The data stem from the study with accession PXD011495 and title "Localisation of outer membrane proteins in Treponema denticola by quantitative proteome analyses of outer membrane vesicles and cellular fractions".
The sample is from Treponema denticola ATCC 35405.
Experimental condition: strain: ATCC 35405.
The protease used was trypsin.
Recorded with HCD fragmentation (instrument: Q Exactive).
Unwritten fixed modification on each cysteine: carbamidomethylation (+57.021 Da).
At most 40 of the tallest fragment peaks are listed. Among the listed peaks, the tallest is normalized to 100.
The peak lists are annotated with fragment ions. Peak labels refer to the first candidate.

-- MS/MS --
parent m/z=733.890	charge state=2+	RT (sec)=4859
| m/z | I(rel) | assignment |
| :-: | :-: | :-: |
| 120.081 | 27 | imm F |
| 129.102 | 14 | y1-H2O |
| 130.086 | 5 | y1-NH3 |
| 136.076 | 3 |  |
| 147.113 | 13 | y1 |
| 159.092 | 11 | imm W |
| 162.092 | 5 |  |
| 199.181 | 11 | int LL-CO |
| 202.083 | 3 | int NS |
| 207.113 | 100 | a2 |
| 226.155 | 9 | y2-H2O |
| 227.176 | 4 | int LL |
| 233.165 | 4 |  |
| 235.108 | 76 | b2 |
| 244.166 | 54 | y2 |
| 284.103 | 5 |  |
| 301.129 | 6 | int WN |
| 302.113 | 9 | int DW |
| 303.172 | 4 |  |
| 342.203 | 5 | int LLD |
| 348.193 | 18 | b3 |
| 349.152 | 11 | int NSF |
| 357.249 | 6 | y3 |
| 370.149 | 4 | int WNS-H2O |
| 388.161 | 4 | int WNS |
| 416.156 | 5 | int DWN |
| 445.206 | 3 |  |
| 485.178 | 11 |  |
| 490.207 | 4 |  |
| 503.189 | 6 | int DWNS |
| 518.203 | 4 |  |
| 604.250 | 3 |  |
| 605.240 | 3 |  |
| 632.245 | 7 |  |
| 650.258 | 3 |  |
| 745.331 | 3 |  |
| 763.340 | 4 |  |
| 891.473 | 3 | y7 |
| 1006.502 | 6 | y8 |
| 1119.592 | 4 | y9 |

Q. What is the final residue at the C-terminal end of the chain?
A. K = lysine.

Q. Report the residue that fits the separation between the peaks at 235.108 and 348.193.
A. Difference 113.085, in line with leucine or isoleucine (L/I) (residue mass 113.084).

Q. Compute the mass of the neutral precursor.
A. It comes to 1465.765 Da, via (m/z − 1.00728) × 2.

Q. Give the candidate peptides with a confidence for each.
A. {"SFLLDWNSFIPK": "99%"}

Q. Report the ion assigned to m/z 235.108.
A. mz=235.108; ion=b2; description=the first 2 residues (SF), charge 1+

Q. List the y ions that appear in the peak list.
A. y1, y2, y3, y7, y8 and y9.